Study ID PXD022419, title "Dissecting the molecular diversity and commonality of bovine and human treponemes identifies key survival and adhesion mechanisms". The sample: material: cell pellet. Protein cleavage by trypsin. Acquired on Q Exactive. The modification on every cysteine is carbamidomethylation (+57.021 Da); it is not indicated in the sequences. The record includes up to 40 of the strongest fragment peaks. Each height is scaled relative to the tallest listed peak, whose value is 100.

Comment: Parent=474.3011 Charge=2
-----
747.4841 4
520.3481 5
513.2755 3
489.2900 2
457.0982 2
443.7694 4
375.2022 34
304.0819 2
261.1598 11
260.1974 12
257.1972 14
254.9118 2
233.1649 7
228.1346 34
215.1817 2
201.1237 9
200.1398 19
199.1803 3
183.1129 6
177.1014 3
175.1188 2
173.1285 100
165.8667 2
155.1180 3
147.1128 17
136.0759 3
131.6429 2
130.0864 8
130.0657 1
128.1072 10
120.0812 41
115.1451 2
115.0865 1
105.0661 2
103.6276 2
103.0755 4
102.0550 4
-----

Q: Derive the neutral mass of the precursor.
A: Multiplying (m/z − 1.00728) by 2 gives a neutral mass of 946.588 Da.

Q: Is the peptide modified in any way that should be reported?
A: No, none to report.

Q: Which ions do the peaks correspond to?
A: 147.1128 y1 +K, 260.1974 y2 +I, 520.3481 y4 +FI, 747.4841 y6 +NI, 201.1237 b2 +SI, 130.0864 y1-NH3, 183.1129 b2-H2O, 173.1285 a2, 200.1398 int. IN-CO, 228.1346 int. IN, 233.1649 int. IF-CO, 261.1598 int. IF, 375.2022 int. NIF, 120.0812 immonium F

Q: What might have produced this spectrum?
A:
1. SINIFIIK - 0.90

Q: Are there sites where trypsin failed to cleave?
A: Missed sites: 0.

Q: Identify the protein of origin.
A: MBL fold metallo-hydrolase (FUT82_04235, A0A0B7GTR1, Treponema phagedenis), residues 22 to 29.

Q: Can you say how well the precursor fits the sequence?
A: Expected m/z 474.2999; deviation +2.6 ppm.